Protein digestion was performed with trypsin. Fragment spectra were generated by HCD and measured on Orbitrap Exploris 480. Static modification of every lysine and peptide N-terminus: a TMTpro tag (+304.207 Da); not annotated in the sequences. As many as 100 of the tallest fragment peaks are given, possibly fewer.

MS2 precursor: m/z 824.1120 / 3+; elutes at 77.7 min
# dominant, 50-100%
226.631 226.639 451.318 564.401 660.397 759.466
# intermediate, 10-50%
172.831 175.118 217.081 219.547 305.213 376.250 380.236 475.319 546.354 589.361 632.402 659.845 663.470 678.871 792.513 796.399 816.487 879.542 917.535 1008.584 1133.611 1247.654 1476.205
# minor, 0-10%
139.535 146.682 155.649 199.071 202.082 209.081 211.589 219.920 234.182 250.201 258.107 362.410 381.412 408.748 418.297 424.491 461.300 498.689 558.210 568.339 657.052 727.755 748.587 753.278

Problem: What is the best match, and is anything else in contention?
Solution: AVNAVGTSENSQESEVIK (very high)

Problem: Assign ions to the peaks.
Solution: y1+ at 451.318 | y2+ at 564.401 | y3+ at 663.470 | y4+ at 792.513 | y5+ at 879.542 | y6+ at 1008.584 | b1+ at 376.250 | b2+ at 475.319 | b3+ at 589.361 | b4+ at 660.397 | b5+ at 759.466 | b6+ at 816.487 | b7+ at 917.535 | b9+ at 1133.611 | b10+ at 1247.654 | a4+ at 632.402 | internal SE-H2O at 199.071 | internal NS at 202.082 | internal SE at 217.081 | internal QE at 258.107 | tag ion at 305.213

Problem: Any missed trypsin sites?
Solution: Count: 0.

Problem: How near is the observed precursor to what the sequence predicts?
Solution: m/z (calc) = 824.1142; error = -2.7 ppm.

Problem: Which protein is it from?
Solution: Myomesin 2 (Myom2, Q14BI5), residues 686 to 703.